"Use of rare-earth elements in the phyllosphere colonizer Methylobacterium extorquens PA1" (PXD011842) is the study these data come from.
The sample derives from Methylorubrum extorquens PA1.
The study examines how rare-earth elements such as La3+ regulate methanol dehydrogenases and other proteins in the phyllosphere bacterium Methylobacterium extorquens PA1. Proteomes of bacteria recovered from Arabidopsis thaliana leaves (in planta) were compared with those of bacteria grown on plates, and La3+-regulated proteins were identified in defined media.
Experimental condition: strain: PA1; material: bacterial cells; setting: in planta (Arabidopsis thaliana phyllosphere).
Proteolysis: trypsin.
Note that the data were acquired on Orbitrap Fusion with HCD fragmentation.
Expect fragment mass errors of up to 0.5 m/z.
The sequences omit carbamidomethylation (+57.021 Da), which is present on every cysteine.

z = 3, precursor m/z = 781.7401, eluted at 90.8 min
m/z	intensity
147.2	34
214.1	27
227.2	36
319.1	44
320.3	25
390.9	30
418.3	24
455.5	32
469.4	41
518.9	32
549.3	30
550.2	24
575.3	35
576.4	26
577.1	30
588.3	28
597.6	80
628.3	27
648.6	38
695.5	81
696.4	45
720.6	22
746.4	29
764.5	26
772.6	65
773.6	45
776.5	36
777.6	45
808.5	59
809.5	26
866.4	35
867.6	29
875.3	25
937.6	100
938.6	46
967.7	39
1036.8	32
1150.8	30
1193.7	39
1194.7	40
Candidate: NDRLPVIEVNPETFAVMVDGK
Posterior probability: 99%
Chemical formula: C103H167N27O33S | Precursor mass error: +1.9 ppm | Backbone bonds with an ion: 12 of 20 | Protein: Urease subunit alpha (ureC, A0A2N9AVL5) | Protein positions: 533-553 | Species: Methylorubrum extorquens | Observed mass: 2342.198 Da
Assigned peaks:
- y1 +K, 147.2
- y3 +DG, 319.1
- y4 +V, 418.3
- y5 +M, 549.3
- y6 +V, 648.6
- y8 +FA, 866.4
- y9 +T, 967.7
- y11 +PE, 1193.7
- y11++, 597.6
- b6, 695.5
- b7 +I, 808.5
- b8 +E, 937.6
- b8++, 469.4
- b9 +V, 1036.8
- b9++, 518.9
- b10 +N, 1150.8
- y11-H2O++, 588.3
- b6 isotope, 696.4
- b7 isotope, 809.5
- b8 isotope, 938.6